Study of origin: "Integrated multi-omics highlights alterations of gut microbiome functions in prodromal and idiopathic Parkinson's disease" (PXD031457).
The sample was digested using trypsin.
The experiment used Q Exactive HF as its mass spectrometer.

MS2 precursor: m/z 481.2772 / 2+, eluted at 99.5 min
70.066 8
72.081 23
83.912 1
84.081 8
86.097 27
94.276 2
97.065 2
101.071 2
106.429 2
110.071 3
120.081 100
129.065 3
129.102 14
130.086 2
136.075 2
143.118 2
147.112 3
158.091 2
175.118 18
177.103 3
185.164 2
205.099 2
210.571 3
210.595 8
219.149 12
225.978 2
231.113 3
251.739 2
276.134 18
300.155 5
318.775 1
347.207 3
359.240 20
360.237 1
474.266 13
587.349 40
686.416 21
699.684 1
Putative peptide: QFVVLNNK [highly likely, 85%]; or something unlisted [less likely, 15%]
Chemical formula: C44H72N12O12
Calculated monoisotopic mass: 960.5393 Da
Error: +0.6 ppm
Share of listed intensity explained: 71%
Cleavages seen: 4 of 7
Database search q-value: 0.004
Observed mass: 960.540 Da
Order not fixed by the main ion series: Q1-F2
Matched peaks:
immonium F	120.081
b5	587.349
immonium L/I	86.097
immonium V	72.081
y6	686.416
b2	276.134
y1-H2O	129.102
b4	474.266
immonium K-NH3	84.081
y1	147.112
a3	347.207
a1	101.071
y1-NH3	130.086